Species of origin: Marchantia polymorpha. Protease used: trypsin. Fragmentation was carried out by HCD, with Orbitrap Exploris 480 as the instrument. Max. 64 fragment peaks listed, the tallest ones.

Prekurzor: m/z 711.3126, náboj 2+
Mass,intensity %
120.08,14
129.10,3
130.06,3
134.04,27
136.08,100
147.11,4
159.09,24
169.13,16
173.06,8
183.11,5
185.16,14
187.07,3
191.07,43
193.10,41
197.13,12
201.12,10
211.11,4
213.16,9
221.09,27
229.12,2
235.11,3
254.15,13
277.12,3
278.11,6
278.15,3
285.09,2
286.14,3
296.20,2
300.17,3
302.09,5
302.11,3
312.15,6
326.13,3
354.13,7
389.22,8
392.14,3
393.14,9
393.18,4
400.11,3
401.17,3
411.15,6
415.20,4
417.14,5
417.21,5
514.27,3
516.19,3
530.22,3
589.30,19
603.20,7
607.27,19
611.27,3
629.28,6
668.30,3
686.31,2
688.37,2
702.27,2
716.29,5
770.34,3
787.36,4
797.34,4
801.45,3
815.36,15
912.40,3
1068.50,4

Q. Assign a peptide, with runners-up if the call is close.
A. VLWDDGEPVGYGD
Conf.: 99%

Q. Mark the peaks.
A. 134.04: y1, 136.08: imm Y, 159.09: imm W, 169.13: internal PV-CO, 173.06: y2-H2O, 185.16: a2, 187.07: internal GE, 191.07: y2, 193.10: internal GY-CO, 197.13: internal PV, 213.16: b2, 221.09: internal GY, 254.15: internal PVG, 278.11: internal GYG, 300.17: internal LW, 302.11: internal WD, 354.13: y3, 393.14: y4-H2O, 411.15: y4, 415.20: internal LWD, 417.21: internal PVGY, 514.27: b4, 530.22: internal LWDD, 607.27: y6, 668.30: b6-H2O, 686.31: b6, 787.36: a7, 797.34: b7-H2O, 815.36: b7, 912.40: b8, 1068.50: b10